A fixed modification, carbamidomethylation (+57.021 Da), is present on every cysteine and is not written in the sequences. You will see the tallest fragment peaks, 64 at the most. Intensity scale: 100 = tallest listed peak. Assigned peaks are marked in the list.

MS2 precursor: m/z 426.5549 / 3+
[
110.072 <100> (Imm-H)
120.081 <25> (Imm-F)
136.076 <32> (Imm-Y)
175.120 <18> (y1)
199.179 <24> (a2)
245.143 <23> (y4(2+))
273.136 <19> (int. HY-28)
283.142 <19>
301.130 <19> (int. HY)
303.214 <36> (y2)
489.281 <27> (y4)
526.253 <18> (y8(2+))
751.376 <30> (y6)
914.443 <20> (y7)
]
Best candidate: LLHYFDGEKR
Estimated probability: 90%
Mods: none | Formula: C59H88N16O16 | Mass error: -10.6 ppm | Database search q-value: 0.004 | Order not shown by the fragments: F5-D6, G7-E8

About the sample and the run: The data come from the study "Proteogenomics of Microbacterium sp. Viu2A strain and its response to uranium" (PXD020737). In terms of species, the sample is from Microbacterium sp. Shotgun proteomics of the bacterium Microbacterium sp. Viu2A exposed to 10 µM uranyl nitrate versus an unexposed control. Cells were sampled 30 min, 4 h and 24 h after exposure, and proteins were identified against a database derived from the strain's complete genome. The sample: strain: Viu2A. The digest was prepared with trypsin. The mass spectrometer used for acquisition was Q Exactive HF.